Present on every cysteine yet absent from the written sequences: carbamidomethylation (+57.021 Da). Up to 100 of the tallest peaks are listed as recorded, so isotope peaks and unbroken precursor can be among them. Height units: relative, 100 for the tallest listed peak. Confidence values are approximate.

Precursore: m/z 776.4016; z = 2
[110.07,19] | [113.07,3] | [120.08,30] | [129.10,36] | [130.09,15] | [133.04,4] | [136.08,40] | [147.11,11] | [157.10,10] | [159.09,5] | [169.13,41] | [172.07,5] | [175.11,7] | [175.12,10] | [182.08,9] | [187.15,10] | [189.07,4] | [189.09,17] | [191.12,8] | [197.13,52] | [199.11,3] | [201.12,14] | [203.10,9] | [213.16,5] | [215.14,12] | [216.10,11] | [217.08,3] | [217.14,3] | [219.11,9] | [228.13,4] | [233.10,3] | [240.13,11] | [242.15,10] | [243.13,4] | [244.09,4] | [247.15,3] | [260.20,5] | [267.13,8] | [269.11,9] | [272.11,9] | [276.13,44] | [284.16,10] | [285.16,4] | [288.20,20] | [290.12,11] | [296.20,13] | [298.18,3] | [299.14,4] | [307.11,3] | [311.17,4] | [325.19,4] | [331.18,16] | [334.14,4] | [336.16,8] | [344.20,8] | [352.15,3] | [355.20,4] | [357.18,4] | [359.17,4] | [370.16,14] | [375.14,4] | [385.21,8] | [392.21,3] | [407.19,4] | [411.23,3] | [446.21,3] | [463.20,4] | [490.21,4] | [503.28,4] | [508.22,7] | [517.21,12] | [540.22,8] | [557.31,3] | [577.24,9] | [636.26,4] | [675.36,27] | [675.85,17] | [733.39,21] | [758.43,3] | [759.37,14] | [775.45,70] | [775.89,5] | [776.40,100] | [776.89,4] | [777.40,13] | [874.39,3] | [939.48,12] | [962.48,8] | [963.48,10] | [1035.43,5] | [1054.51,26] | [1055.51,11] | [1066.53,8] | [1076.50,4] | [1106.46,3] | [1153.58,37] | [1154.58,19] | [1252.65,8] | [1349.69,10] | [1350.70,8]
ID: TTPVVDGEFLTGSTK
Chance of being right: 0.99
Close rivals: nothing close
Formula: C68H110N16O25; Share of listed intensity explained: 35%; Bond coverage: 7 of 14; Observed mass: 1550.789 Da; Stretches of unproven order: G7-T11, G12-T14
Identified fragments:
m/z 776.40: prec++
m/z 1153.58: y11
m/z 129.10: y1-H2O
m/z 120.08: Imm-F
m/z 675.36: y13++
m/z 1054.51: y10
m/z 1154.58: y11 M+1
m/z 675.85: y13++ M+1
m/z 130.09: y1-NH3
m/z 296.20: PVV internal
m/z 939.48: y9
m/z 1055.51: y10 M+1
m/z 147.11: y1
m/z 1349.69: y13
m/z 203.10: b2
m/z 1350.70: y13 M+1
m/z 1252.65: y12
m/z 175.11: a2
m/z 334.14: GEF internal
m/z 392.21: y4
m/z 298.18: TPV internal
m/z 411.23: PVVD internal

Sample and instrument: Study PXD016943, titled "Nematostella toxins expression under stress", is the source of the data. The sample was obtained from Nematostella vectensis. Experimental condition: material: whole polyps (3 females pooled); strain: North Carolina population; treatment: control (20 °C, normal conditions). For digestion, trypsin was used. Spectra were recorded on Q Exactive using HCD fragmentation.